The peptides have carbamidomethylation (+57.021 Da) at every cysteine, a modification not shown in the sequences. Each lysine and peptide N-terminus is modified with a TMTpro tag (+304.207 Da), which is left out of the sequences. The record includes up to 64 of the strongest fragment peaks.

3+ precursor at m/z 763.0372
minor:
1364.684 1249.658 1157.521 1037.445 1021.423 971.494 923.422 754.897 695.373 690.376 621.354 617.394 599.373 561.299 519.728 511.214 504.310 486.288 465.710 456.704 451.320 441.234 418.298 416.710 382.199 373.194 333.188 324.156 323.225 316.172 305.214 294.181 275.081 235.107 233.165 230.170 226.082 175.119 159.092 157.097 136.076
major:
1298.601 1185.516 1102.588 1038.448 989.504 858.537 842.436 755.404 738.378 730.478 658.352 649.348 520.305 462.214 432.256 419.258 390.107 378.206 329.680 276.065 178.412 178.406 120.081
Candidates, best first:
1. NTENCDFLFSPPEVTGR	very high, 99%
Modifications: only the fixed ones | Monoisotopic mass: 2286.0911 Da | Precursor mass error: -0.6 ppm | Protein: Transforming acidic coiled-coil-containing protein 3 (TACC3, Q9Y6A5) | Protein positions: 16-32 | Organism: Homo sapiens | Order not fixed by the main ion series: N4-C5, T15-G16
Peak identities:
mz,ion
175.119,y(1)+ +R
333.188,y(3)+ +TG
432.256,y(4)+ +V
561.299,y(5)+ +E
658.352,y(6)+ +P
329.680,y(6)++
755.404,y(7)+ +P
378.206,y(7)++
842.436,y(8)+ +S
989.504,y(9)+ +F
1102.588,y(10)+ +L
1249.658,y(11)+ +F
1364.684,y(12)+ +D
419.258,b(1)+ +N
520.305,b(2)+ +T
649.348,b(3)+ +E
923.422,b(5)+ +NC
1038.448,b(6)+ +D
1185.516,b(7)+ +F
1298.601,b(8)+ +L
738.378,y(7)-NH3+
971.494,y(9)-H2O+
1021.423,b(6)-NH3+
621.354,a(3)+
1157.521,a(7)+
235.107,internal FS
275.081,internal NC
276.065,internal CD
324.156,internal PPE
390.107,internal NCD
120.081,immonium F
305.214,intact tag

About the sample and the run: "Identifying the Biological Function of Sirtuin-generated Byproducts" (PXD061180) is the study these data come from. Organism of origin: Homo sapiens. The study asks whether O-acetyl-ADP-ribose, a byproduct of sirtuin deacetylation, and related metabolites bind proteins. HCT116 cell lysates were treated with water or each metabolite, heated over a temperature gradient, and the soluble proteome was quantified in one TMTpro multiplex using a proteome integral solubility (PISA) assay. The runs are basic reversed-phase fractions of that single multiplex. Experimental condition: strain: HCT116; material: cell lysate; extract: soluble fraction after 48-58 °C heat gradient; multiplexed treatments: water control, O-acetyl-ADP-ribose, ADP-ribose, nicotinamide, NAD, AMP (1 mM each). The digestion used trypsin. Instrument used: Orbitrap Fusion Lumos. Fragmentation used: HCD.